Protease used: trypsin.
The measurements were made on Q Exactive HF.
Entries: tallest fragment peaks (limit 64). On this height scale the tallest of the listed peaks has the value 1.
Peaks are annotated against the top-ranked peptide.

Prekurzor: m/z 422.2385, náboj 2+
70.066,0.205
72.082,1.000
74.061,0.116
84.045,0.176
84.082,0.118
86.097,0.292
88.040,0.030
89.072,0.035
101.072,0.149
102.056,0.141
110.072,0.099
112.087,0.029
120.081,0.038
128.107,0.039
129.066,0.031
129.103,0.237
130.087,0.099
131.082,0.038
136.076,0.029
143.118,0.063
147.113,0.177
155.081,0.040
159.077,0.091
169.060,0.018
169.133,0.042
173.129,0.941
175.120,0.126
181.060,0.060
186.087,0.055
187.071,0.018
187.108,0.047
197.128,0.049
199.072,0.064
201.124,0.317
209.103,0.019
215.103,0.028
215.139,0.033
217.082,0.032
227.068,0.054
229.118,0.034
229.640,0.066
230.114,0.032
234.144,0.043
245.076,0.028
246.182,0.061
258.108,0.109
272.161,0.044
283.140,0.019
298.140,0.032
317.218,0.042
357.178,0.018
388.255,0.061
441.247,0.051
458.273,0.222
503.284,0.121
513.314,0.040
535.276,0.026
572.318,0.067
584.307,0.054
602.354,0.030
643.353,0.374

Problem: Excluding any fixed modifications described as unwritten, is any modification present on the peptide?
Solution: No, none to report.

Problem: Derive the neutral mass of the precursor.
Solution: 842.462 Da, found by subtracting 1.00728 from the m/z and multiplying the difference by 2.

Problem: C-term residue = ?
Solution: R = arginine.

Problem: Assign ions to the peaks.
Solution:
175.12,y1
458.27,y4
229.64,y4 2+
572.32,y5
643.35,y6
201.12,b2
272.16,b3
441.25,y4-NH3
74.06,a1
173.13,a2
169.13,int(PV-CO)
186.09,int(AN)
187.11,int(VS)
197.13,int(PV)
283.14,int(ANP)
70.07,immonium P
72.08,immonium V
112.09,immonium R-NH3

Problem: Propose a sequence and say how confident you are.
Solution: TVANPVSR (90%)

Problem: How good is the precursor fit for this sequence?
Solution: The error is +1.7 ppm, given a calculated m/z of 422.2378.